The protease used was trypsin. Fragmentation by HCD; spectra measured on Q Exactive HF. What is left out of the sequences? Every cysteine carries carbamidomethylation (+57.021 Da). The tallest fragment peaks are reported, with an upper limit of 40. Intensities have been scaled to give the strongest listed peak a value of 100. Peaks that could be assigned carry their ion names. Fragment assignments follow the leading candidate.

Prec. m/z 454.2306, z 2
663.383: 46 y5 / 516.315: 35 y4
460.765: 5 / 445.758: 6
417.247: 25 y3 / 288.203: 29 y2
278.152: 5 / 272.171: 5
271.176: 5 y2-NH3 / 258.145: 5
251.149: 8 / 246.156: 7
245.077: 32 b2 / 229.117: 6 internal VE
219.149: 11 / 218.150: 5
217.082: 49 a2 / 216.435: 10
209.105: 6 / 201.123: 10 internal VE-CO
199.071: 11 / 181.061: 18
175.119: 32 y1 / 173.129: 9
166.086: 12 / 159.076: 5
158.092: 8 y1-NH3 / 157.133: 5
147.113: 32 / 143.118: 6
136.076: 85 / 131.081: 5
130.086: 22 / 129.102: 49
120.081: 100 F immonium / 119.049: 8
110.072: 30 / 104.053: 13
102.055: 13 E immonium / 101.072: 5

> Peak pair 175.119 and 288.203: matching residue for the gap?
Measured gap 113.084 versus residue mass 113.084: a match to leucine or isoleucine (L/I).

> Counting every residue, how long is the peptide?
7 residues.

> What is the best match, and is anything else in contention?
DEFVELR
Match confidence: 99%

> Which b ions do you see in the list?
b2.